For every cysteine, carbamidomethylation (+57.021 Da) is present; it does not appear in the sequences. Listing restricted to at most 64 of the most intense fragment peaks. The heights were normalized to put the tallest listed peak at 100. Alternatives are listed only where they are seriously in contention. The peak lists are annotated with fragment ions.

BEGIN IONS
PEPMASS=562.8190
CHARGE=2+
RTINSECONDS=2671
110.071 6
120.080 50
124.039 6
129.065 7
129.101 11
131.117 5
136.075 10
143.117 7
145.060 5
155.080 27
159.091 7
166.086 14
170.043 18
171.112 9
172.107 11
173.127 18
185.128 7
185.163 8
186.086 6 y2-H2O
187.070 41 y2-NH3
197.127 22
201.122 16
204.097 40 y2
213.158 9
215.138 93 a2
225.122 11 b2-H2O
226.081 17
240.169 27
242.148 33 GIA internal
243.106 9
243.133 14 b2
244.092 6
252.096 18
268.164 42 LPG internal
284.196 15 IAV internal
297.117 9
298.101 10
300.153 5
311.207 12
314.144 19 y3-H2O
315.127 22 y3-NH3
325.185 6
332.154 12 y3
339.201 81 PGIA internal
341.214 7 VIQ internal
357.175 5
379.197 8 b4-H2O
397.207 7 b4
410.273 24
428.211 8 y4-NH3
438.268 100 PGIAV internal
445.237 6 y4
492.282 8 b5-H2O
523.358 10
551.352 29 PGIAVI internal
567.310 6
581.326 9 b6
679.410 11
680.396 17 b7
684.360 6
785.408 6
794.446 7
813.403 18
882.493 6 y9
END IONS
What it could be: {"ELPGIAVIQNA": "99%"}
PTMs: none
Calculated mass: 1123.6237 Da
Share of listed intensity explained: 57%
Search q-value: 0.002
Measured neutral mass: 1123.623 Da

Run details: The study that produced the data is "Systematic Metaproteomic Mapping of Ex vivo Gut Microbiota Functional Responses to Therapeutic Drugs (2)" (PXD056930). Recorded for this sample: organism: human gut metagenome; material: feces (ex vivo cultured gut microbiota). Enzymatic digestion was performed using trypsin. Peptides were fragmented with HCD and the spectra were recorded on Orbitrap Exploris 480.